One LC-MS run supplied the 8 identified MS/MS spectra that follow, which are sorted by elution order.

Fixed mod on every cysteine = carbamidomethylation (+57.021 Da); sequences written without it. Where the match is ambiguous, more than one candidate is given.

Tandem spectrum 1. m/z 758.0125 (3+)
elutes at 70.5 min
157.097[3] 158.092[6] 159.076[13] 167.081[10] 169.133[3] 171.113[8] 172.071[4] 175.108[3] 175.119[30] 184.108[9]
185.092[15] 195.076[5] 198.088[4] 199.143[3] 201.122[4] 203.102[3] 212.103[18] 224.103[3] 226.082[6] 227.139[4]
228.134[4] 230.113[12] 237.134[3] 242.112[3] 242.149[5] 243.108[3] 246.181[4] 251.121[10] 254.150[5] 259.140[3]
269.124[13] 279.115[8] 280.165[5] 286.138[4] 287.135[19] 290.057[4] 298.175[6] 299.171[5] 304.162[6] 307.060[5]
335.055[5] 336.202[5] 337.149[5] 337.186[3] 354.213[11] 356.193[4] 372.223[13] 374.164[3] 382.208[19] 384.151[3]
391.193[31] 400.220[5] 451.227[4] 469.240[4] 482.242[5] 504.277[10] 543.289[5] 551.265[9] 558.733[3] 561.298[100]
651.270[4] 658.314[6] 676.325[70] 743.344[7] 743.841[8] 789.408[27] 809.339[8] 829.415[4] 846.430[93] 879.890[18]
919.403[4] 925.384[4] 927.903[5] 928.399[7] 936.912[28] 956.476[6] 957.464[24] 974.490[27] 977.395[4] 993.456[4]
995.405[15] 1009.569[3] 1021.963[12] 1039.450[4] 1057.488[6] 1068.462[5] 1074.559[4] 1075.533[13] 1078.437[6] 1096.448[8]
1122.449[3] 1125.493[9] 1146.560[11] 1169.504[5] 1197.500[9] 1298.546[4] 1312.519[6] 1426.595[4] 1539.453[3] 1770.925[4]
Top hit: GTAGLNGTDGETTTQGLDGLSER plus a sodium ion in place of a proton (+21.982 Da), site not determined, 0.90
Annotation: 158.092 y1-NH3 | 159.076 b2 | 171.113 GL internal | 172.071 NG internal | 175.108 TT-CO internal | 175.119 y1 | 185.092 TT-H2O internal | 201.122 LS internal | 203.102 TT internal | 212.103 b3-H2O | 228.134 LN internal | 230.113 b3 | 242.149 AGL internal | 259.140 a4 | 269.124 b4-H2O | 286.138 GLD internal | 287.135 b4 | 299.171 QGL internal | 304.162 y2 | 356.193 AGLN internal | 372.223 a5 | 374.164 y3-NH3 | 382.208 b5-H2O | 391.193 y3 | 400.220 b5 | 504.277 y4 | 543.289 y5-H2O | 561.298 y5 | 658.314 y6-H2O | 676.325 y6 | 743.344 y14++ | 743.841 y14++ isotope | 789.408 y7 | 846.430 y8 | 879.890 y17++ | 927.903 y18-H2O++ | 928.399 y18-NH3++ | 936.912 y18++ | 956.476 y9-H2O | 957.464 y9-NH3 | 974.490 y9 | 977.395 b11-H2O | 993.456 y19++ | 995.405 b11 | 1021.963 y20++ | 1057.488 y21++ | 1068.462 a12 | 1075.533 y10 | 1078.437 b12-H2O | 1096.448 b12 | 1169.504 a13 | 1197.500 b13 | 1298.546 b14 | 1426.595 b15

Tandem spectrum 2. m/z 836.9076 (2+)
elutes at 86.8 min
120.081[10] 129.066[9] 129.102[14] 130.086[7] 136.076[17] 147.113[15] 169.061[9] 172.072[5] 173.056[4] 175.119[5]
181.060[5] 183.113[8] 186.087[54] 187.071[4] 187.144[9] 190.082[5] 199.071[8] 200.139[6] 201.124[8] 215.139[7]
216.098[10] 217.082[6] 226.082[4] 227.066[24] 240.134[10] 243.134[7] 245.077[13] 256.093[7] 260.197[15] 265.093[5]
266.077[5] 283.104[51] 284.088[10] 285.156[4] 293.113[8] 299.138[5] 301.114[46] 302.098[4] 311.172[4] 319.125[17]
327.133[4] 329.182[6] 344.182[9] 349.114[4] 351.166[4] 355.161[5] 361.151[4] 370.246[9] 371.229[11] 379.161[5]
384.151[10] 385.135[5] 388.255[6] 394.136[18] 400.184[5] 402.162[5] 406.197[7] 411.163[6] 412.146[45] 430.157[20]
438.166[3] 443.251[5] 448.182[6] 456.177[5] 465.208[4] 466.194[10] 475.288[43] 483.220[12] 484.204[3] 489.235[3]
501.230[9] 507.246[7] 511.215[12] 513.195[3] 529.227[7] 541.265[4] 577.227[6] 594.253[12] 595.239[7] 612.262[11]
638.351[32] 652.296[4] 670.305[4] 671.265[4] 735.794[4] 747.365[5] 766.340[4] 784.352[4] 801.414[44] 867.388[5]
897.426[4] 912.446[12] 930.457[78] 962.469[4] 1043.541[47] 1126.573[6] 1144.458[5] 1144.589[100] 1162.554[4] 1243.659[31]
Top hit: EN[+0.9840]GQVTIEYYSQLK, 0.95
Annotation: 129.102 y1-H2O | 130.086 y1-NH3 | 136.076 immonium Y | 147.113 y1 | 173.056 N[+0.9840]G internal | 183.113 VT-H2O internal | 186.087 GQ internal | 187.144 TI-CO internal | 201.124 VT internal | 215.139 TI internal | 216.098 SQ internal | 217.082 a2 | 227.066 b2-H2O | 243.134 IE internal | 245.077 b2 | 260.197 y2 | 284.088 b3-H2O | 285.156 GQV internal | 293.113 EY internal | 299.138 YY-CO internal | 301.114 N[+0.9840]GQ internal | 302.098 b3 | 311.172 QVT-H2O internal | 327.133 YY internal | 329.182 QVT internal | 344.182 TIE internal | 361.151 YSQ-H2O internal | 370.246 y3-H2O | 371.229 y3-NH3 | 379.161 YSQ internal | 388.255 y3 | 400.184 N[+0.9840]GQV internal | 402.162 a4 | 406.197 IEY internal | 412.146 b4-H2O | 430.157 b4 | 438.166 EYY-H2O internal | 443.251 VTIE internal | 456.177 EYY internal | 475.288 y4 | 501.230 a5 | 507.246 TIEY internal | 511.215 b5-H2O | 529.227 b5 | 612.262 b6-H2O | 638.351 y5 | 801.414 y6 | 912.446 y7-H2O | 930.457 y7 | 1043.541 y8 | 1126.573 y9-H2O | 1144.589 y9 | 1243.659 y10

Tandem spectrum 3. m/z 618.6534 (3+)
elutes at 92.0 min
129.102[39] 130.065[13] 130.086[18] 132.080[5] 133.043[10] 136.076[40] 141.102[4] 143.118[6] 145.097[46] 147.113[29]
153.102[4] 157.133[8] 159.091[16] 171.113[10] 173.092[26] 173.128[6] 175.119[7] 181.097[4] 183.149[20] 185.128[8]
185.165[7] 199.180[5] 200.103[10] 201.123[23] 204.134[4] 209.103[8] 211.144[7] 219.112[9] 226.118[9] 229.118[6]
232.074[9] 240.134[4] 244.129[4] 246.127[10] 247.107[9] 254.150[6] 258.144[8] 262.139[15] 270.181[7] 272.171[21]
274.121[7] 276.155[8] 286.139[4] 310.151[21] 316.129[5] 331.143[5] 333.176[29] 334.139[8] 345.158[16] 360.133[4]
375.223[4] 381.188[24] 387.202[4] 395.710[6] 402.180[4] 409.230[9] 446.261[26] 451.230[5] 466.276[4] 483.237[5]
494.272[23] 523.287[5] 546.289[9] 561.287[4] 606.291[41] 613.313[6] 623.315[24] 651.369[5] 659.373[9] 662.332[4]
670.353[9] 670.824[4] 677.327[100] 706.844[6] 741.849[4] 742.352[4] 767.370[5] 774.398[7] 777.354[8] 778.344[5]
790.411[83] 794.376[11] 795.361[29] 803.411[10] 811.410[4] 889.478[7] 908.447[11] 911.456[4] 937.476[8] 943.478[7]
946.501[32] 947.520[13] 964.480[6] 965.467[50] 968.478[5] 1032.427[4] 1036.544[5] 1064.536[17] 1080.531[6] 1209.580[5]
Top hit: TAHALEN[+0.9840]GLGVIACIGEK, 0.95
Annotation: 129.102 y1-H2O | 130.086 y1-NH3 | 133.043 immonium C(cam) | 143.118 GL-CO internal | 145.097 a2 | 147.113 y1 | 157.133 AL-CO internal | 171.113 GL internal | 173.092 b2 | 185.128 AL internal | 209.103 AH internal | 232.074 AC internal | 246.127 CI-CO internal | 258.144 y2-H2O | 270.181 LGV internal | 274.121 CI internal | 276.155 y2 | 286.139 N[+0.9840]GL internal | 310.151 b3 | 331.143 CIG internal | 333.176 y3 | 345.158 IAC internal | 381.188 b4 | 395.710 y7++ | 402.180 ACIG internal | 446.261 y4 | 451.230 HALE internal | 466.276 a5 | 483.237 b10++ | 494.272 b5 | 561.287 y16+++ | 606.291 y5 | 623.315 b6 | 677.327 y6 | 767.370 a8 | 777.354 b8-H2O | 790.411 y7 | 795.361 b8 | 889.478 y8 | 908.447 b9 | 937.476 a10 | 946.501 y9 | 965.467 b10 | 1036.544 a11 | 1064.536 b11

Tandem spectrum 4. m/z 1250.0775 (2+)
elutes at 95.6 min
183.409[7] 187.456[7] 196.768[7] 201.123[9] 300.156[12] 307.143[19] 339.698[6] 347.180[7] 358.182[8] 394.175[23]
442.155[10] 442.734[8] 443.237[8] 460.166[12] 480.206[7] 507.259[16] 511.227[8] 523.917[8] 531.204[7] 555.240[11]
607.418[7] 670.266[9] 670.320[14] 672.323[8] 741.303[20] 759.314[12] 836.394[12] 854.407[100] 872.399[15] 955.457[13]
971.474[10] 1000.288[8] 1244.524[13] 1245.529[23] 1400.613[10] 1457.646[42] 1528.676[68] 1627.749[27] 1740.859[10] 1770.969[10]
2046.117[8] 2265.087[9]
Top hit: EVASEGDALVAGGVCQ[+0.9840]TPSYLSCK, 0.99
Annotation: 201.123 a2 | 300.156 b3 | 307.143 y2 | 394.175 y3 | 507.259 y4 | 555.240 b6-H2O | 670.266 b7-H2O | 670.320 y5 | 741.303 b8-H2O | 759.314 b8 | 836.394 y7-H2O | 854.407 y7 | 872.399 b9 | 955.457 y8 | 971.474 b10 | 1244.524 y10 | 1400.613 y12 | 1457.646 y13 | 1528.676 y14 | 1627.749 y15

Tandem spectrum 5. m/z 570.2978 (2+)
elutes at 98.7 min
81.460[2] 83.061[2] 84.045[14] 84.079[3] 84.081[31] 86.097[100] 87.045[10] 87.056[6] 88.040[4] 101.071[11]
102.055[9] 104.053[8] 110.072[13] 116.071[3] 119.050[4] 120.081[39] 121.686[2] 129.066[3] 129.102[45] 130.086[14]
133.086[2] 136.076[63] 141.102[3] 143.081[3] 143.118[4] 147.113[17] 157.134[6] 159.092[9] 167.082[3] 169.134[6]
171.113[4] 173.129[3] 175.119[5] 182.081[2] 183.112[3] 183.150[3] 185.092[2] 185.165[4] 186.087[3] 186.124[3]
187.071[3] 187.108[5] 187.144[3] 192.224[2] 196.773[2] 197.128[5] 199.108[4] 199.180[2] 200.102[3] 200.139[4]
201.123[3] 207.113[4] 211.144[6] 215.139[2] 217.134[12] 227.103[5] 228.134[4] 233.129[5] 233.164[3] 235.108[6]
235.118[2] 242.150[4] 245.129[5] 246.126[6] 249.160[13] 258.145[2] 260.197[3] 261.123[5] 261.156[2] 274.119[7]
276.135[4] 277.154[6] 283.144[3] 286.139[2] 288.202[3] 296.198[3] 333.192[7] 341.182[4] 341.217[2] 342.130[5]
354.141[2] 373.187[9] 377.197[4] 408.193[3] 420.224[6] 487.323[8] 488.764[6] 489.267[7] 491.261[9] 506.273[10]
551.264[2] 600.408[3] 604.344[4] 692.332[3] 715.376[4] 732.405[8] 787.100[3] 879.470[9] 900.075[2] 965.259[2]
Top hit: YPFQIASWK, 0.99
Annotation: 84.045 immonium Q-NH3 | 84.081 immonium K-NH3 | 86.097 immonium L/I | 101.071 immonium Q | 120.081 immonium F | 129.102 y1-H2O | 130.086 y1-NH3 | 136.076 immonium Y | 147.113 y1 | 159.092 immonium W | 217.134 PF-CO internal | 233.129 a2 | 242.150 QI internal | 245.129 PF internal | 261.123 b2 | 274.119 SW internal | 276.135 FQ internal | 333.192 y2 | 373.187 PFQ internal | 408.193 b3 | 420.224 y3 | 488.764 y8++ | 489.267 y8++ isotope | 491.261 y4 | 604.344 y5 | 715.376 y6-NH3 | 732.405 y6 | 879.470 y7

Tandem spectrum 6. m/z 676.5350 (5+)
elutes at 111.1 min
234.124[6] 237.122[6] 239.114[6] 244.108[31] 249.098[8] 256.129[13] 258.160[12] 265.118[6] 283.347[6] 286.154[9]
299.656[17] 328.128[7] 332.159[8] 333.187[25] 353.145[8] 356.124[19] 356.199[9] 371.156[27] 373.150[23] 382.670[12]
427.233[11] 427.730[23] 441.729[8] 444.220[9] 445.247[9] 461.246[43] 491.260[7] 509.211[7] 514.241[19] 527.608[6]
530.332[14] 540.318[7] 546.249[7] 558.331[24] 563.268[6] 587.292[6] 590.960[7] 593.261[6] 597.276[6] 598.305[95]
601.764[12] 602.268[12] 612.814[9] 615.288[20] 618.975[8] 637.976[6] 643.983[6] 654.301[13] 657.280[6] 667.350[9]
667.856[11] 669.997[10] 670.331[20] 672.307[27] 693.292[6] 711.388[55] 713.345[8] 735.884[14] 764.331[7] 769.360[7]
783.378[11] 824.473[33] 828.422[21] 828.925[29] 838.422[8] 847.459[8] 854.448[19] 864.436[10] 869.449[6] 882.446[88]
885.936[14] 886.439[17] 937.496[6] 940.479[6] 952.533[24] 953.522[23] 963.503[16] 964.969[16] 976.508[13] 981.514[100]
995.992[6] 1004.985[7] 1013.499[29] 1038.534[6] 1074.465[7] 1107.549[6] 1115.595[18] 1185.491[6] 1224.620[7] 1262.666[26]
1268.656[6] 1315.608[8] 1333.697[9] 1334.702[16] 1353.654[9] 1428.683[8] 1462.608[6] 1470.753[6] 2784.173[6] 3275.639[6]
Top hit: VNYHTGPIVWGEPGTN[+0.9840]GQHAFYQLIHQGTR, 0.98
Annotation: 239.114 HT internal | 244.108 WG internal | 256.129 TGP internal | 258.160 y2-H2O | 286.154 VW internal | 299.656 y5++ | 333.187 y3 | 356.199 y6++ | 371.156 PGTN[+0.9840] internal | 373.150 WGE internal | 441.729 b8++ | 444.220 y4-NH3 | 461.246 y4 | 491.260 b9++ | 514.241 b4 | 587.292 a5 | 590.960 y15+++ | 597.276 b5-H2O | 598.305 y5 | 612.814 b11++ | 615.288 b5 | 654.301 b6-H2O | 667.350 y11++ | 667.856 y11++ isotope | 672.307 b6 | 711.388 y6 | 735.884 y12++ | 769.360 b7 | 824.473 y7 | 828.422 y14++ | 828.925 y14++ isotope | 854.448 a8 | 864.436 b8-H2O | 882.446 b8 | 885.936 y15++ | 886.439 y15++ isotope | 952.533 y8 | 953.522 a9 | 963.503 b9-H2O | 964.969 y17++ | 981.514 b9 | 1004.985 y18-NH3++ | 1013.499 y18++ | 1115.595 y9 | 1224.620 b11 | 1262.666 y10 | 1333.697 y11 | 1353.654 b12 | 1470.753 y12

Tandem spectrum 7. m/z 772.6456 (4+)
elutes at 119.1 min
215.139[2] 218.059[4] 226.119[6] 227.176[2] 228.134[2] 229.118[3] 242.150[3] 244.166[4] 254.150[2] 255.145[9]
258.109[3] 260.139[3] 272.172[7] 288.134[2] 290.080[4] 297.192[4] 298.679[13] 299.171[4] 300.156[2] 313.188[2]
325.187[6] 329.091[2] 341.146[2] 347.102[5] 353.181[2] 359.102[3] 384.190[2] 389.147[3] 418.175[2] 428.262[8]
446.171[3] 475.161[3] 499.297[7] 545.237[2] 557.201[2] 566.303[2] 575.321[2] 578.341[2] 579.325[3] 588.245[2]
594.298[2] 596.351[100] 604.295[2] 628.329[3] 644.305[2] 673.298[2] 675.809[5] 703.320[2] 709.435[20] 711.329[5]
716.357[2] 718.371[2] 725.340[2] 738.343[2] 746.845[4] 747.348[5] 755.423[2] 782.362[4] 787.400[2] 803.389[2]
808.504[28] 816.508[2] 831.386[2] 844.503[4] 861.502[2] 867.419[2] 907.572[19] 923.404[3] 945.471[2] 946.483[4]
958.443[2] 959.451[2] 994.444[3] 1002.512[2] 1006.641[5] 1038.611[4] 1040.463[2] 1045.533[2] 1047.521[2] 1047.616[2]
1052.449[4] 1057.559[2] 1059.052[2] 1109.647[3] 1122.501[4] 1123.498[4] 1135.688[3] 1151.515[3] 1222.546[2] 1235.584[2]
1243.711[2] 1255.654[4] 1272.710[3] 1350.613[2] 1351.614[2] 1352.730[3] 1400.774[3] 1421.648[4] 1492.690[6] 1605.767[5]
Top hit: AQVTGHMGPDQLDAALQGCEVVVIPAGVPR at M+2, 0.99
Annotation: 218.059 GC internal | 226.119 PAG internal | 228.134 QV internal | 229.118 LD internal | 242.150 QL internal | 254.150 GVP internal | 255.145 y2-NH3 | 258.109 DAA internal | 272.172 y2 | 290.080 CE internal | 298.679 y6++ | 299.171 b3 | 300.156 LDA internal | 313.188 ALQ internal | 325.187 PAGV internal | 329.091 GCE-H2O internal | 341.146 PDQ internal | 347.102 GCE internal | 389.147 CEV internal | 428.262 y4 | 446.171 GCEV internal | 475.161 QGCE internal | 499.297 y5 | 566.303 a6 | 579.325 y6-NH3 | 594.298 b6 | 596.351 y6 | 675.809 b13++ | 709.435 y7 | 711.329 b14++ | 725.340 b7 | 746.845 b15++ | 747.348 b15++ isotope | 782.362 b8 | 803.389 b16++ | 808.504 y8 | 867.419 b17++ | 907.572 y9 | 994.444 b10 | 1006.641 y10 | 1040.463 b20++ | 1122.501 b11 | 1123.498 b11 isotope | 1135.688 y11 | 1235.584 b12 | 1350.613 b13 | 1351.614 b13 isotope | 1352.730 y13 | 1421.648 b14 | 1492.690 b15 | 1605.767 b16

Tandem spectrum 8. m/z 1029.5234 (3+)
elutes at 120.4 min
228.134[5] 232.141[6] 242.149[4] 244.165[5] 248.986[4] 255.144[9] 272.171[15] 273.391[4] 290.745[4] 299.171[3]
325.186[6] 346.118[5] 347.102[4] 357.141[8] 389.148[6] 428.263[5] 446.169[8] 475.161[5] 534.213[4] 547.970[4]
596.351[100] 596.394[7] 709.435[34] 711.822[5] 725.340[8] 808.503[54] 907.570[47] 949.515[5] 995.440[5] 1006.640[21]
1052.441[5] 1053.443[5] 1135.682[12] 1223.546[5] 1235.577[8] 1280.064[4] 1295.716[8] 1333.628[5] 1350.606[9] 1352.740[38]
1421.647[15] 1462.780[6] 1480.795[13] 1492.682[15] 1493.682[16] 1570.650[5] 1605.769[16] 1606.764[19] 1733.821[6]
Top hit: AQVTGHMGPDQLDAALQGCEVVVIPAGVPR at M+1, 0.99
Annotation: 228.134 QV internal | 242.149 QL internal | 255.144 y2-NH3 | 272.171 y2 | 299.171 b3 | 325.186 PAGV internal | 346.118 QGC internal | 347.102 GCE internal | 389.148 CEV internal | 428.263 y4 | 446.169 GCEV internal | 475.161 QGCE internal | 596.351 y6 | 709.435 y7 | 725.340 b7 | 808.503 y8 | 907.570 y9 | 1006.640 y10 | 1135.682 y11 | 1235.577 b12 | 1295.716 y12 | 1350.606 b13 | 1352.740 y13 | 1421.647 b14 | 1462.780 y14-H2O | 1480.795 y14 | 1492.682 b15 | 1493.682 b15 isotope | 1605.769 b16 | 1606.764 b16 isotope | 1733.821 b17

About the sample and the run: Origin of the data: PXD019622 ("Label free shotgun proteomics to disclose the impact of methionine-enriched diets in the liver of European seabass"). The biological source of the sample is Dicentrarchus labrax. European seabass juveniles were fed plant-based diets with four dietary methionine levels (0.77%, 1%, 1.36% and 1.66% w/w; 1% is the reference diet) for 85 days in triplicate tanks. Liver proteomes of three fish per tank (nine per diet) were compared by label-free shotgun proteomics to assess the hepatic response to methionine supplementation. Conditions of this sample: material: liver; time: 85 days of feeding. Digestion enzyme: trypsin. Instrument used: Q Exactive.